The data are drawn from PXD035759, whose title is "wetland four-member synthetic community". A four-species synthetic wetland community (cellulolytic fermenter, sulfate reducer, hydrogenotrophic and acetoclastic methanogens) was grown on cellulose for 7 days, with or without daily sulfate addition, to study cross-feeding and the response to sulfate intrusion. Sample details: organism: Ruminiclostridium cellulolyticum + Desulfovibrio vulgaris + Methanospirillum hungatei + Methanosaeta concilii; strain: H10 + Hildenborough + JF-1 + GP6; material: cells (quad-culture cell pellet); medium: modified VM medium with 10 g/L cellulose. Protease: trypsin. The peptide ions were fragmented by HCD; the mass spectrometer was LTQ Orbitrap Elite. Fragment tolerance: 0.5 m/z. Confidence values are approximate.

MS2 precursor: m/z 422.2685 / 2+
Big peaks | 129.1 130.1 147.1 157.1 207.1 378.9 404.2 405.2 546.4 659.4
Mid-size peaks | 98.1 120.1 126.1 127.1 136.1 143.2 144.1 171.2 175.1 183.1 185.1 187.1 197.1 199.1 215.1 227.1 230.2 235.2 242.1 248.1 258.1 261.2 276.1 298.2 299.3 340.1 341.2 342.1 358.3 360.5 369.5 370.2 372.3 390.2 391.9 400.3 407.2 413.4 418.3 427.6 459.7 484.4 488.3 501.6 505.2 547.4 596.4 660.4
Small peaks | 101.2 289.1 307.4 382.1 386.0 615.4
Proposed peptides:
  SPIKGLTK (prob. 0.99)
Mods: none
Molecular formula: C38H70N10O11
Calculated mass: 842.5226 Da
Precursor mass error: -0.1 ppm
Explained intensity: 44%
Bond coverage: 6 of 7
Organism: Ruminiclostridium cellulolyticum
Precursor neutral mass: 842.522 Da
Peptide ends: one end was not made by the enzyme
Identified fragments:
ion	m/z
y1-H2O	129.1
y1	147.1
a2	157.1
b2	185.1
y2-H2O	230.2
y2	248.1
b3	298.2
y7^2+	378.9
parent-H2O^2+	413.4
y4	418.3
y5	546.4
y5 M+1	547.4
b6	596.4
y6	659.4
y6 M+1	660.4